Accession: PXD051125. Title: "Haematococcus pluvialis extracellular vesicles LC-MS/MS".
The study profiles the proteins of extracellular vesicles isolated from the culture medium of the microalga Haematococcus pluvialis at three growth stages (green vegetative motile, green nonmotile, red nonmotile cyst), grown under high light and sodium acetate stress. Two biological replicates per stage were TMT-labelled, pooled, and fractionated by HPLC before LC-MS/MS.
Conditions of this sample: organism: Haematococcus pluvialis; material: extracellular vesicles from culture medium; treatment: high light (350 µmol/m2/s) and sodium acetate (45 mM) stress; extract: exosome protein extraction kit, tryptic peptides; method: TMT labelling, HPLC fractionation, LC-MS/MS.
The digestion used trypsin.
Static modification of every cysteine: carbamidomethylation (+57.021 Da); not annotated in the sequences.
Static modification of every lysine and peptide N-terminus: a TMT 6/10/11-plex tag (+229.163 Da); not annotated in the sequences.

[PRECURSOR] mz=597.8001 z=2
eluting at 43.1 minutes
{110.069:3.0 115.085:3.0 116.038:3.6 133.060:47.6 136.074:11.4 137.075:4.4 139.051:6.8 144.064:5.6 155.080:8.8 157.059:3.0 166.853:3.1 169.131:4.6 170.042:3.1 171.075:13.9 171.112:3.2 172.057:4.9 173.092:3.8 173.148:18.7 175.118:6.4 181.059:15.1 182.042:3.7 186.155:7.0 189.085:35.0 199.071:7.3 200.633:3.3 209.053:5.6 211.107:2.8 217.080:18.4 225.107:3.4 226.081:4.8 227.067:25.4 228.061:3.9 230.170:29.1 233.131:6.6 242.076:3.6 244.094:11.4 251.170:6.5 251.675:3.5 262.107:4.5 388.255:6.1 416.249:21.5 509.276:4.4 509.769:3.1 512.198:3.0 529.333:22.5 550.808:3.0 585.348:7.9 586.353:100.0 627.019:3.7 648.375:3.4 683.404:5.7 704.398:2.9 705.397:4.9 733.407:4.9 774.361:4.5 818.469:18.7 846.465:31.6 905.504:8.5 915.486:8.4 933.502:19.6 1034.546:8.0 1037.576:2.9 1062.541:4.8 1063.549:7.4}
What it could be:
* WLGPYSEN | 99%
Molecular formula: C53[13C]4H80N11[15N]O16
Monoisotopic mass: 1193.5920 Da
Cleavages seen: 7 of 7
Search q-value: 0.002
Neutral mass: 1193.586 Da
Order not fixed by the main ion series: none
Annotation: {"y1": 133.060, "y4": 512.198, "b1": 416.249, "b2": 529.333, "b3": 586.353, "b4": 683.404, "b5": 846.465, "b6": 933.502, "b7": 1062.541, "y2-H2O": 244.094, "b6-H2O": 915.486, "a1": 388.255, "a5": 818.469, "a6": 905.504, "a7": 1034.546, "int(GP)": 155.080, "int(LG)": 171.112, "int(SE-CO)": 189.085, "int(SE-H2O)": 199.071, "int(SE)": 217.080, "immonium Y": 136.074, "tag ion": 230.170}